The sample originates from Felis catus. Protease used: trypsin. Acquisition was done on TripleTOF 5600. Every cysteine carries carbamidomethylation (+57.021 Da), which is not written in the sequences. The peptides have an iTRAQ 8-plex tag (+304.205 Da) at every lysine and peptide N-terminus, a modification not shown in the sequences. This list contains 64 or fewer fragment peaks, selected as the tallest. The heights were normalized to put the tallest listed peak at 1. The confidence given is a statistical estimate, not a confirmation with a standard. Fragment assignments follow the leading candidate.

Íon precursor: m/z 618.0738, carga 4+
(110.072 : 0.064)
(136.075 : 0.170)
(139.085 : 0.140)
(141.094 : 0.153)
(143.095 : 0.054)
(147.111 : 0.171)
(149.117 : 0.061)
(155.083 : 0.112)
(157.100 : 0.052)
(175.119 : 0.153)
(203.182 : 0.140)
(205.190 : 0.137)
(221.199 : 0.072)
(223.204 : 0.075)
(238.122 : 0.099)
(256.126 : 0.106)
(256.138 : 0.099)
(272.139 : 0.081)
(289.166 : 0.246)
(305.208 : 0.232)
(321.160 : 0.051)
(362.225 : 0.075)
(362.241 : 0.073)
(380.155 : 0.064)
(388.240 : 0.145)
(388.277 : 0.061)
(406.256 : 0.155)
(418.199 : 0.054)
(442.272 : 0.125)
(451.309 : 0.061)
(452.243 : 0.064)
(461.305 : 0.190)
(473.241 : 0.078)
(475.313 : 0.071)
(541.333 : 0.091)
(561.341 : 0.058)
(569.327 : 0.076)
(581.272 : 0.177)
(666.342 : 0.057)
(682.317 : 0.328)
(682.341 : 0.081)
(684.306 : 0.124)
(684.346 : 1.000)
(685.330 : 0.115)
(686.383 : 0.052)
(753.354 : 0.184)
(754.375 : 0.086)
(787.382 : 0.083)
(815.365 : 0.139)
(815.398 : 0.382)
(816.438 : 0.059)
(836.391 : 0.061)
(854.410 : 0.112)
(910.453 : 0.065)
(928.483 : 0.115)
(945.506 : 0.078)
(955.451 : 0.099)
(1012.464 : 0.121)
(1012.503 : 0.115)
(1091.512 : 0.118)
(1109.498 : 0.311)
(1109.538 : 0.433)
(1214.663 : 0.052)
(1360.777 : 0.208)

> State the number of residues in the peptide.
Its length is 16 residues.

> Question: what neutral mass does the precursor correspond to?
Subtract 1.00728 from the m/z and multiply the result by 4: 2468.266 Da.

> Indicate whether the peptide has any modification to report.
No, none.

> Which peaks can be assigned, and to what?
[(175.119, "y(1) +R"), (289.166, "y(2) +N"), (418.199, "y(3) +E"), (581.272, "y(4) +Y"), (682.317, "y(5) +T"), (753.354, "y(6) +A"), (854.410, "y(7) +T"), (955.451, "y(8) +T"), (1012.464, "y(9) +G"), (1109.538, "y(10) +P"), (406.256, "b(1) +T"), (569.327, "b(2) +Y"), (684.346, "b(3) +D"), (815.398, "b(4) +M"), (928.483, "b(5) +L"), (1360.777, "b(6) +K"), (272.139, "y(2)-NH3"), (836.391, "y(7)-H2O"), (1091.512, "y(10)-H2O"), (666.342, "b(3)-H2O"), (910.453, "b(5)-H2O"), (541.333, "a(2)"), (155.083, "int(PG)"), (136.075, "immonium Y")]

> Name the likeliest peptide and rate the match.
TYDMLKPGTTATYENR
Confidence: very strong, 99%

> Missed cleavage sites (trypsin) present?
Missed cleavages: none.